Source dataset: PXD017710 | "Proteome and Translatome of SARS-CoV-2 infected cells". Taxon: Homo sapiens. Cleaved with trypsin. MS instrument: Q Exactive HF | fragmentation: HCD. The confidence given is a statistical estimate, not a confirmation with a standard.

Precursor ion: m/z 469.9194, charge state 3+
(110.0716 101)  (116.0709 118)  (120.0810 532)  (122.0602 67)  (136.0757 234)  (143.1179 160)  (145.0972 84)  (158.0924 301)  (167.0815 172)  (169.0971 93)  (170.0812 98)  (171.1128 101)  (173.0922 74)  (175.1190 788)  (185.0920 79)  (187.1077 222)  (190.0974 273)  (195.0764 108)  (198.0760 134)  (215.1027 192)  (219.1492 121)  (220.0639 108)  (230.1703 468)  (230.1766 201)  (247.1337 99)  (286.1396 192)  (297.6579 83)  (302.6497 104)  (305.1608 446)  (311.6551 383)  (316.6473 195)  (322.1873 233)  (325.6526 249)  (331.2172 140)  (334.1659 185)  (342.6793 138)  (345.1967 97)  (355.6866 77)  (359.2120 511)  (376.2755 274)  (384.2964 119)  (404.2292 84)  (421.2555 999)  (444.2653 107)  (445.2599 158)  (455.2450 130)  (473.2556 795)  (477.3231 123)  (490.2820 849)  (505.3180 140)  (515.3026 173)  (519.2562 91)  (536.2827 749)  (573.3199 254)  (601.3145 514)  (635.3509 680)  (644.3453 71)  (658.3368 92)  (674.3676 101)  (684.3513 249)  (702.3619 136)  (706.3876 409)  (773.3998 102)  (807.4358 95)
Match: (+229.16)-ENQTAVDVFR
Conf.: 0.99
Elemental formula: C58[13C]4H99N16[15N]O20; Intensity explained: 64%; Bond coverage: 9 of 9; Source protein: GTP-binding protein Rheb (RHEB, Q15382); Location: 152-161; Taxon: Homo sapiens
Marked peaks: 175.12 [y1], 322.19 [y2], 421.26 [y3], 536.28 [y4], 635.35 [y5], 706.39 [y6], 807.44 [y7], 359.21 [b1], 473.26 [b2], 601.31 [b3], 702.36 [b4], 773.40 [b5], 158.09 [y1-NH3], 305.16 [y2-NH3], 519.26 [y4-NH3], 455.25 [b2-H2O], 684.35 [b4-H2O], 331.22 [a1], 445.26 [a2], 573.32 [a3], 674.37 [a4], 143.12 [int AV-CO], 145.10 [int TA-CO], 171.11 [int AV], 173.09 [int TA], 187.11 [int VD-CO], 215.10 [int VD], 286.14 [int AVD], 120.08 [F immonium], 230.17 [whole tag]